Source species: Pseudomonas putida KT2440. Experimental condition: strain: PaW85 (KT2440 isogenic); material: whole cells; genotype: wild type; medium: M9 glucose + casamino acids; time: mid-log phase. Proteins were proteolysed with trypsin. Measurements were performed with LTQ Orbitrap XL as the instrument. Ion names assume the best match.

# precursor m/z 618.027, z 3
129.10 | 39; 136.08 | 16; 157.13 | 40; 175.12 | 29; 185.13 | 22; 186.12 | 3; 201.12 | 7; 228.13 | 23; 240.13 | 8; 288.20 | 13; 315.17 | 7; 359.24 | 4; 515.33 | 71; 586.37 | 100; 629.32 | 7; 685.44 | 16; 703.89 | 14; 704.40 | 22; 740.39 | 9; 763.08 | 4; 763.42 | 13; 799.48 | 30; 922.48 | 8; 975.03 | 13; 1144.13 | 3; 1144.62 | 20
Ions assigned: 157.13 [internal AL-28], 175.12 [y1], 185.13 [internal AL], 201.12 [internal LS], 228.13 [internal LN], 288.20 [y2], 315.17 [internal SLN], 359.24 [y3], 515.33 [y5], 586.37 [y6], 685.44 [y7], 740.39 [b8], 799.48 [y8]
Best match: LGVNDGALLSLNVAGVALR [0.90]
Formula: C81H142N24O25
Matched intensity: 68%
Bond coverage: 8 of 18
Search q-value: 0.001
Species: Pseudomonas putida
Order not shown by the fragments: L1-L8, L9-L11, G15-V16